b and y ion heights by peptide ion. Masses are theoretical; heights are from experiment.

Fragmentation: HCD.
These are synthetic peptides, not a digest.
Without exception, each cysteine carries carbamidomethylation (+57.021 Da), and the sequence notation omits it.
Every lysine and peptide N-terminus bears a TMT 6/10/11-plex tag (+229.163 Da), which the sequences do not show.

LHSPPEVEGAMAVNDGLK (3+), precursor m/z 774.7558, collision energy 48
m/z: 240.66 | i: 10 | label: b2++
m/z: 284.18 | i: 16 | label: b3++
m/z: 332.70 | i: 35 | label: b4++
m/z: 343.25 | i: 61 | label: b1
m/z: 376.28 | i: 51 | label: y1
m/z: 381.23 | i: 5 | label: b5++
m/z: 445.75 | i: 67 | label: b6++
m/z: 480.31 | i: 66 | label: b2
m/z: 489.36 | i: 10 | label: y2
m/z: 495.28 | i: 18 | label: b7++
m/z: 546.38 | i: 45 | label: y3
m/z: 559.81 | i: 8 | label: b8++
m/z: 567.35 | i: 100 | label: b3
m/z: 588.32 | i: 15 | label: b9++
m/z: 623.84 | i: 2 | label: b10++
m/z: 661.41 | i: 9 | label: y4
m/z: 664.40 | i: 4 | label: b4
m/z: 775.45 | i: 9 | label: y5
m/z: 874.52 | i: 3 | label: y6
m/z: 890.49 | i: 16 | label: b6
m/z: 945.56 | i: 2 | label: y7
m/z: 989.56 | i: 2 | label: b7
m/z: 1175.63 | i: 1 | label: b9

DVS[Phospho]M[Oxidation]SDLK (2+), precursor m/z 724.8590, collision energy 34
m/z: 345.20 | i: 70 | label: b1
m/z: 376.28 | i: 52 | label: y1
m/z: 444.27 | i: 30 | label: b2
m/z: 489.36 | i: 100 | label: y2
m/z: 604.39 | i: 22 | label: y3
m/z: 691.42 | i: 20 | label: y4
m/z: 838.45 | i: 5 | label: y5
m/z: 960.36 | i: 2 | label: b6

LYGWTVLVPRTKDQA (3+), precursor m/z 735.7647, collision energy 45
m/z: 343.25 | i: 100 | label: b1
m/z: 506.32 | i: 42 | label: b2
m/z: 522.80 | i: 9 | label: y7++
m/z: 563.34 | i: 58 | label: b3
m/z: 572.34 | i: 6 | label: y8++
m/z: 678.41 | i: 4 | label: y10++
m/z: 690.40 | i: 12 | label: y4
m/z: 728.94 | i: 4 | label: y11++
m/z: 749.42 | i: 48 | label: b4
m/z: 791.45 | i: 19 | label: y5
m/z: 850.47 | i: 85 | label: b5
m/z: 932.02 | i: 6 | label: y14++
m/z: 949.53 | i: 34 | label: b6
m/z: 1044.60 | i: 22 | label: y7
m/z: 1062.62 | i: 15 | label: b7
m/z: 1143.67 | i: 6 | label: y8
m/z: 1161.69 | i: 4 | label: b8
m/z: 1256.75 | i: 11 | label: y9
m/z: 1355.82 | i: 7 | label: y10
m/z: 1456.87 | i: 7 | label: y11
m/z: 1699.97 | i: 5 | label: y13

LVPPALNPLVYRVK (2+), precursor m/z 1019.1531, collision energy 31
m/z: 343.25 | i: 41 | label: b1
m/z: 376.28 | i: 6 | label: y1
m/z: 442.32 | i: 100 | label: b2
m/z: 539.38 | i: 3 | label: b3
m/z: 798.50 | i: 71 | label: y12++
m/z: 848.03 | i: 6 | label: y13++
m/z: 1103.71 | i: 6 | label: y7
m/z: 1217.76 | i: 3 | label: y8
m/z: 1498.93 | i: 6 | label: y11
m/z: 1595.98 | i: 71 | label: y12
m/z: 1695.05 | i: 9 | label: y13

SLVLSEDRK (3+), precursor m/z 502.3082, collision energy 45
m/z: 266.69 | i: 37 | label: y2++
m/z: 317.20 | i: 53 | label: b1
m/z: 324.21 | i: 18 | label: y3++
m/z: 376.28 | i: 50 | label: y1
m/z: 388.73 | i: 1 | label: y4++
m/z: 430.29 | i: 100 | label: b2
m/z: 432.24 | i: 2 | label: y5++
m/z: 488.78 | i: 5 | label: y6++
m/z: 529.35 | i: 90 | label: b3
m/z: 532.38 | i: 7 | label: y2
m/z: 538.32 | i: 5 | label: y7++
m/z: 565.32 | i: 3 | label: b8++
m/z: 594.86 | i: 4 | label: y8++
m/z: 642.44 | i: 23 | label: b4
m/z: 647.40 | i: 3 | label: y3
m/z: 729.47 | i: 10 | label: b5
m/z: 776.45 | i: 2 | label: y4
m/z: 858.51 | i: 4 | label: b6
m/z: 863.48 | i: 8 | label: y5
m/z: 973.54 | i: 9 | label: b7
m/z: 976.56 | i: 11 | label: y6
m/z: 1075.63 | i: 5 | label: y7

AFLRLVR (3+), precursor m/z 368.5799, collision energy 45
m/z: 175.12 | i: 73 | label: y1
m/z: 274.19 | i: 17 | label: y2
m/z: 301.21 | i: 100 | label: b1
m/z: 328.73 | i: 3 | label: y5++
m/z: 359.23 | i: 10 | label: b4++
m/z: 387.27 | i: 24 | label: y3
m/z: 402.27 | i: 3 | label: y6++
m/z: 448.28 | i: 43 | label: b2
m/z: 465.31 | i: 1 | label: b6++
m/z: 561.36 | i: 9 | label: b3

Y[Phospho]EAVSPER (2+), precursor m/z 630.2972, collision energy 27
m/z: 175.12 | i: 91 | label: y1
m/z: 401.21 | i: 53 | label: y3
m/z: 488.25 | i: 100 | label: y4
m/z: 587.31 | i: 10 | label: y5
m/z: 602.24 | i: 15 | label: b2
m/z: 658.35 | i: 20 | label: y6
m/z: 673.28 | i: 19 | label: b3
m/z: 772.35 | i: 96 | label: b4
m/z: 859.38 | i: 46 | label: b5
m/z: 1085.48 | i: 51 | label: b7

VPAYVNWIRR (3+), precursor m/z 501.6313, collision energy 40
m/z: 166.11 | i: 1 | label: y2++
m/z: 175.12 | i: 72 | label: y1
m/z: 222.66 | i: 2 | label: y3++
m/z: 315.70 | i: 6 | label: y4++
m/z: 329.24 | i: 88 | label: b1
m/z: 331.22 | i: 4 | label: y2
m/z: 372.72 | i: 6 | label: y5++
m/z: 422.25 | i: 4 | label: y6++
m/z: 426.29 | i: 10 | label: b2
m/z: 444.30 | i: 7 | label: y3
m/z: 497.33 | i: 100 | label: b3
m/z: 503.78 | i: 6 | label: y7++
m/z: 539.30 | i: 5 | label: y8++
m/z: 587.83 | i: 68 | label: y9++
m/z: 630.38 | i: 6 | label: y4
m/z: 660.39 | i: 55 | label: b4
m/z: 664.89 | i: 3 | label: b9++
m/z: 744.43 | i: 12 | label: y5
m/z: 759.46 | i: 8 | label: b5
m/z: 843.49 | i: 6 | label: y6
m/z: 873.50 | i: 10 | label: b6
m/z: 1006.56 | i: 3 | label: y7
m/z: 1059.58 | i: 1 | label: b7
m/z: 1077.60 | i: 3 | label: y8
m/z: 1174.65 | i: 5 | label: y9

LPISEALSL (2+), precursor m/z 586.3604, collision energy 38
m/z: 132.10 | i: 17 | label: y1
m/z: 219.13 | i: 50 | label: y2
m/z: 343.25 | i: 46 | label: b1
m/z: 440.31 | i: 5 | label: b2
m/z: 553.39 | i: 38 | label: b3
m/z: 640.42 | i: 21 | label: b4
m/z: 769.47 | i: 94 | label: b5
m/z: 840.50 | i: 100 | label: b6
m/z: 953.59 | i: 11 | label: b7
m/z: 1040.62 | i: 1 | label: b8